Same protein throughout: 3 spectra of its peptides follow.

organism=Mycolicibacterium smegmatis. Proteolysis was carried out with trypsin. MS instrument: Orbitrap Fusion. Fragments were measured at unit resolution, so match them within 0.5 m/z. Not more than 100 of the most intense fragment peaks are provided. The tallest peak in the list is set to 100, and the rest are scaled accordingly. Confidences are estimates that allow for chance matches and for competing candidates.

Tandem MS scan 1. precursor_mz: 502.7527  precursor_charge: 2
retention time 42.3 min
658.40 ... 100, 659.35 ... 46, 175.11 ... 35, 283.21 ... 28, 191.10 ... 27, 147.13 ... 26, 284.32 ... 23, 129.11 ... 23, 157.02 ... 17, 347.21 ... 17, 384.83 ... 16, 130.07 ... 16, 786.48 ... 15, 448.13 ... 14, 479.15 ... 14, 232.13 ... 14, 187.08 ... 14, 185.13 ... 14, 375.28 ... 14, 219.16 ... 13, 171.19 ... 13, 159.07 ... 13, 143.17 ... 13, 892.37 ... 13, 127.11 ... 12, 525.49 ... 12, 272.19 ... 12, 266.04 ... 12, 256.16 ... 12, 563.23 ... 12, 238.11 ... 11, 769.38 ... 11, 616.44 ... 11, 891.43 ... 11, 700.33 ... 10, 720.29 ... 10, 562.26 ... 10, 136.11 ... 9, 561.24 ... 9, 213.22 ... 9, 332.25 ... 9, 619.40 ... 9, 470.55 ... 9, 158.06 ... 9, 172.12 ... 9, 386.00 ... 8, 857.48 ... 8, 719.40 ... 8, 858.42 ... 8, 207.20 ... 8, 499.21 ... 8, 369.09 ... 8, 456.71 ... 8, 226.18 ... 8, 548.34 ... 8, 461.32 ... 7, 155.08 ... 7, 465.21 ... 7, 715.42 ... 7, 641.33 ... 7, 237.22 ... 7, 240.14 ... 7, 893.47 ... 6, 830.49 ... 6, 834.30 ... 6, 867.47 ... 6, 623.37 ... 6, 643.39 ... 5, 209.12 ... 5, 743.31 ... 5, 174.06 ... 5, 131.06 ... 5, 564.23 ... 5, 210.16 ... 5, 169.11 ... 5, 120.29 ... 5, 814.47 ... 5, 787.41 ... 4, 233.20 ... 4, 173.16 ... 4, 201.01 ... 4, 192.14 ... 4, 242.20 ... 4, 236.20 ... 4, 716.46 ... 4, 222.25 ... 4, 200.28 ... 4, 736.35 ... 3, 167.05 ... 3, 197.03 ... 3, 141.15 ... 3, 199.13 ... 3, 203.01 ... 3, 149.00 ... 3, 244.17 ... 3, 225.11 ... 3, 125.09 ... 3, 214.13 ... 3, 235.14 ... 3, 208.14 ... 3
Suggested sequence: M(+15.99)AQPWSLR (99%)
Fragment assignments: W immonium = 159.07, y1+ = 175.11, a2+ = 191.10, b2+ = 219.16, b3+ = 347.21, y3+ = 375.28, y4+ = 561.24, y5+ = 658.40, y5+ M+1 = 659.35, b6-NH3+ = 700.33, y6+ = 786.48, y6+ M+1 = 787.41, b7+ = 830.49, y7+ = 857.48

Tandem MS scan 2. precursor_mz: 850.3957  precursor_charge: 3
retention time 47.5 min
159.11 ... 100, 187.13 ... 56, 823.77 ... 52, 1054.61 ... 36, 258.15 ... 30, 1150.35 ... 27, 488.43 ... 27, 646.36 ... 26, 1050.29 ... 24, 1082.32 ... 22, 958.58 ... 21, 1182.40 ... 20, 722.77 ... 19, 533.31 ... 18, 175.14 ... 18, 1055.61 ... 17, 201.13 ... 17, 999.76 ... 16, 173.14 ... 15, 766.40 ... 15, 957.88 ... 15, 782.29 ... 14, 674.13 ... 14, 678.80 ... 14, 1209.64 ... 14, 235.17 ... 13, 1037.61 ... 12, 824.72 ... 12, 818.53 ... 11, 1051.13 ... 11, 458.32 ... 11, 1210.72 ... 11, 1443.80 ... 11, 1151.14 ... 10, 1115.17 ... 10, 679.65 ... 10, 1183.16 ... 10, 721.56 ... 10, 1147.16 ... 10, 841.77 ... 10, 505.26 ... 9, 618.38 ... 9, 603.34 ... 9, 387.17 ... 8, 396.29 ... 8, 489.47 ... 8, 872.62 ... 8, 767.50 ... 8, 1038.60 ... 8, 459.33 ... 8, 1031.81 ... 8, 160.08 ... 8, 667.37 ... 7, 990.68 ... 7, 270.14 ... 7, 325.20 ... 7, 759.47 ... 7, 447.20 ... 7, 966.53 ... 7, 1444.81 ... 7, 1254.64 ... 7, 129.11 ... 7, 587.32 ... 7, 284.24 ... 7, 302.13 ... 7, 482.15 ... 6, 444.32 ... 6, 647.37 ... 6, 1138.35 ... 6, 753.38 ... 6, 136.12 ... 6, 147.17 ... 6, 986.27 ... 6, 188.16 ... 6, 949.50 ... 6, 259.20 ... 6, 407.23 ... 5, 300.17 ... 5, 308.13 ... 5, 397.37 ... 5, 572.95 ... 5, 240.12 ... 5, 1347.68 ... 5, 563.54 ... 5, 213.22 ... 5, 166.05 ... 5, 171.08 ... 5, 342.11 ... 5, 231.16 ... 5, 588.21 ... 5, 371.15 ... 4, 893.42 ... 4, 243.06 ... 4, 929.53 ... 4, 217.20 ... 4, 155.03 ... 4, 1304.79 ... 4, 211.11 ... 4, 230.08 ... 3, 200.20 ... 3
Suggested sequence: SVAETM(+15.99)GNYHPHGDASIYDTLVR (99%)
Fragment assignments: Y immonium = 136.12, a2+ = 159.11, y1+ = 175.14, b2+ = 187.13, a3+ = 230.08, b3-H2O+ = 240.12, b3+ = 258.15, b4+ = 387.17, y4+ = 488.43, y4+ M+1 = 489.47, b14+++ = 505.26, y5+ = 603.34, y12++ = 674.13, y13++ = 722.77, y6+ = 766.40, y6+ M+1 = 767.50, y15++ = 872.62, y16++ = 929.53, y17++ = 957.88, y8+ = 966.53, y9+ = 1037.61, y9+ M+1 = 1038.60, y19++ or b20++ = 1082.32, y21++ = 1182.40, y11+ = 1209.64, y11+ M+1 = 1210.72, y13+ = 1443.80, y13+ M+1 = 1444.81

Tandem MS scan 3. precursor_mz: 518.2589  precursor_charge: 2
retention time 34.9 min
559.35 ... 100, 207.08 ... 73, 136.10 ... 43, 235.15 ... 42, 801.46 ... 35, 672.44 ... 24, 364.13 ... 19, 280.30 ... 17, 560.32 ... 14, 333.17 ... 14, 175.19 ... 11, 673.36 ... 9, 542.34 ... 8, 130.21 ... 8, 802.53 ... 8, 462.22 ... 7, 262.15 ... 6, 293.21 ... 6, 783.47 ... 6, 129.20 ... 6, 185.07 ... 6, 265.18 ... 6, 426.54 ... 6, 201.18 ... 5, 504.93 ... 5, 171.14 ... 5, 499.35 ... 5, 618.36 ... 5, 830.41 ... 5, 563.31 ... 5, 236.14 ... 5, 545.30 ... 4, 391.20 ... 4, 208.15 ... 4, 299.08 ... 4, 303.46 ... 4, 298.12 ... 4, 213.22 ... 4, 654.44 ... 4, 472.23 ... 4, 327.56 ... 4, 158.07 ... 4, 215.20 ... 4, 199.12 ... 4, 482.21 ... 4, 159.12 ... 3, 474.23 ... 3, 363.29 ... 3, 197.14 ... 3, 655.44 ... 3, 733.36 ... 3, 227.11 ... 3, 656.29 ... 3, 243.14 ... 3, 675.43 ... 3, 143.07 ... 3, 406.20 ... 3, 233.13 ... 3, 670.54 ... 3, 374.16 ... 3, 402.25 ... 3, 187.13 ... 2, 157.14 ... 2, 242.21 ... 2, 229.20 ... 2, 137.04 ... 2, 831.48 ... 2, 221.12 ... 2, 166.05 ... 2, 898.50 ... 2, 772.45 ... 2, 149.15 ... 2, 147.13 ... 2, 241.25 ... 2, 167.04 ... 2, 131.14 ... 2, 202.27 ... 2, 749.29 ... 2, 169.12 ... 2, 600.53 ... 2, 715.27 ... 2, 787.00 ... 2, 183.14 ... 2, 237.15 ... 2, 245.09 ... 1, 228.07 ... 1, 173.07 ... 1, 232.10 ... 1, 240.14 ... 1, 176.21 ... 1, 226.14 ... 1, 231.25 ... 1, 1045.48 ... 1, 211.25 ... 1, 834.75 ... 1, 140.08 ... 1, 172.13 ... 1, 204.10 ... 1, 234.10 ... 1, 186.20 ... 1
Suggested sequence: AYELPEASR (99%)
Fragment assignments: Y immonium = 136.10, y1-H2O+ = 157.14, y1+ = 175.19, a2+ = 207.08, b2+ = 235.15, y2+ = 262.15, y5++ = 280.30, y3+ = 333.17, b3+ = 364.13, y4+ = 462.22, y5-NH3+ = 542.34, y5+ = 559.35, y5+ M+1 = 560.32, y6-H2O+ = 654.44, y6+ = 672.44, y6+ M+1 = 673.36, y7-H2O+ = 783.47, y7+ = 801.46, y7+ M+1 = 802.53

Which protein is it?
DNA gyrase subunit A (gyrA, P48354).

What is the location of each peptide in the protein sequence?
SVAETMGNYHPHGDASIYDTLVR (77-99), MAQPWSLR (100-107), AYELPEASR (582-590).

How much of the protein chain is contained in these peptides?
5% of the protein: 40 of 842 residues.